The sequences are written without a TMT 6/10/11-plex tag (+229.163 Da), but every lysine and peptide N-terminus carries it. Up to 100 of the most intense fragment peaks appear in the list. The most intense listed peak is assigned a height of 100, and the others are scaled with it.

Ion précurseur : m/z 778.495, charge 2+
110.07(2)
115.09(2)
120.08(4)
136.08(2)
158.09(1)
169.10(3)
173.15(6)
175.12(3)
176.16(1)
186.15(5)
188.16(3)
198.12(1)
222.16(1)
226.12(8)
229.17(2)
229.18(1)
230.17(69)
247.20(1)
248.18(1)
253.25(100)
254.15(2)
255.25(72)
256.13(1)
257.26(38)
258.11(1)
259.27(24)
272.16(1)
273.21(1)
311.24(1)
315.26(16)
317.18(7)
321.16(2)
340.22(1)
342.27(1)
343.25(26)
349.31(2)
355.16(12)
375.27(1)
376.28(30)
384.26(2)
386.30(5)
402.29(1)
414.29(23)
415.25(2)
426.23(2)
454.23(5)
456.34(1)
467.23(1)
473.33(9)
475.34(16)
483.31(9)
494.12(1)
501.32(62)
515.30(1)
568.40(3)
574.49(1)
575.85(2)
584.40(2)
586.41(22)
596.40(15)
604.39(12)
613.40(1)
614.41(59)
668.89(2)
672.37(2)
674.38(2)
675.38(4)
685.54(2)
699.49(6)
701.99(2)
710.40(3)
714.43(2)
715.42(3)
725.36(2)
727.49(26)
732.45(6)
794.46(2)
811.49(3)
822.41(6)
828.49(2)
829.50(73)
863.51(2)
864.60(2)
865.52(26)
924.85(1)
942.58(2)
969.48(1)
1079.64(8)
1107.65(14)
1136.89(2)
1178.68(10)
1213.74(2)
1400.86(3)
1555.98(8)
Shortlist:
  LASLIPQEVK (confidence 99%)
Mods: only the fixed ones
Molecular formula: C66[13C]8H128N14[15N]2O19
Backbone bonds with an ion: 9 of 9
Precursor neutral mass: 1554.975 Da
Annotation: 376.28 -> y1 +K | 475.34 -> y2 +V | 604.39 -> y3 +E | 732.45 -> y4 +Q | 829.50 -> y5 +P | 415.25 -> y5(2+) | 942.58 -> y6 +I | 1213.74 -> y9 +ASL | 343.25 -> b1 +L | 414.29 -> b2 +A | 501.32 -> b3 +S | 614.41 -> b4 +L | 727.49 -> b5 +I | 714.43 -> y4-18 | 715.42 -> y4-17 | 811.49 -> y5-18 | 483.31 -> b3-18 | 596.40 -> b4-18 | 315.26 -> a1 | 386.30 -> a2 | 473.33 -> a3 | 586.41 -> a4 | 699.49 -> a5 | 1555.98 -> prec | 198.12 -> internal-PQ-28 | 226.12 -> internal-PQ | 254.15 -> internal-ASL-18 | 258.11 -> internal-QE | 272.16 -> internal-ASL | 355.16 -> internal-PQE | 454.23 -> internal-PQEV | 230.17 -> cleaved tag

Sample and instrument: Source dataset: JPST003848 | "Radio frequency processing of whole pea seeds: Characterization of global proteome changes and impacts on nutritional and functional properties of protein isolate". The origin of the sample is Lathyrus oleraceus subsp. oleraceus. Sample details: material: seed protein isolate. The digest was prepared with trypsin. The mass spectrometer was Q Exactive.